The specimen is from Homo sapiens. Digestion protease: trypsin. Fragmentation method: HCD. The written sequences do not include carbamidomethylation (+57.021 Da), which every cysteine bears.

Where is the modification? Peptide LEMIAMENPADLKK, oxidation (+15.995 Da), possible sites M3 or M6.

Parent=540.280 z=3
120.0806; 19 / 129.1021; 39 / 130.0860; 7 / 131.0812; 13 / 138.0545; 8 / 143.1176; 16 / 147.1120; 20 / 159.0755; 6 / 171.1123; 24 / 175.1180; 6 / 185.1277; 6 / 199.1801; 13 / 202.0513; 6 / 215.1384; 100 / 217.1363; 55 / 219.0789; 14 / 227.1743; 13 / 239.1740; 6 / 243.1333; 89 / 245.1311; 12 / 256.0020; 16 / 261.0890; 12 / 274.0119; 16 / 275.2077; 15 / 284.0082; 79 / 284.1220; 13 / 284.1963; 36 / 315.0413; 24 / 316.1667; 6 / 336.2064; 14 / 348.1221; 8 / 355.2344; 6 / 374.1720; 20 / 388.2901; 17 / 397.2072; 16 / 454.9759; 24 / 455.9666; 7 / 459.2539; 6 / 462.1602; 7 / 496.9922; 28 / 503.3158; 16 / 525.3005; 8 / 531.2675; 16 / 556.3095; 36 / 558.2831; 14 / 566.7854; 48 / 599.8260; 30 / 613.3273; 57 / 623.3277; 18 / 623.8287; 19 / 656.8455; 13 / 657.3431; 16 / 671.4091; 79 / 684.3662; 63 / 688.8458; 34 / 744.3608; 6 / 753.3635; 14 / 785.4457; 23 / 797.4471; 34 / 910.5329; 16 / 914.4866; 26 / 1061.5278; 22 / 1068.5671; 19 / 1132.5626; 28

M6 carries the modification: LEMIAM[Oxidation]ENPADLKK. There is a fit between y10(2+) at 566.7854, y9 at 1061.5278 and y10 at 1132.5626 and M6, and none between y10(2+) at 566.7854, y9 at 1061.5278 and y10 at 1132.5626 and M3.

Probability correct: 90%
Peaks accounted for:
129.10  y1-H2O
130.09  y1-NH3
147.11  y1
185.13  int(IA)
215.14  a2
217.14  int(MI-CO)
219.08  int(AM[Oxidation])
243.13  b2
245.13  int(MI)
261.09  int(EM)
275.21  y2
284.12  int(PAD)
316.17  int(MIA)
336.21  y6(2+)
348.12  int(AM[Oxidation]E)
374.17  b3
388.29  y3
397.21  int(PADL)
462.16  int(AM[Oxidation]EN)
503.32  y4
525.30  int(PADLK)
531.27  y9(2+)
566.79  y10(2+)
623.33  y11(2+)
623.83  y11(2+)+i
656.85  y12-CH4SO(2+)
657.34  y12-CH4SO(2+)+i
671.41  y6
688.85  y12(2+)
744.36  y13-H2O(2+)
753.36  y13(2+)
785.45  y7
914.49  y8
1061.53  y9
1068.57  y10-CH4SO
1132.56  y10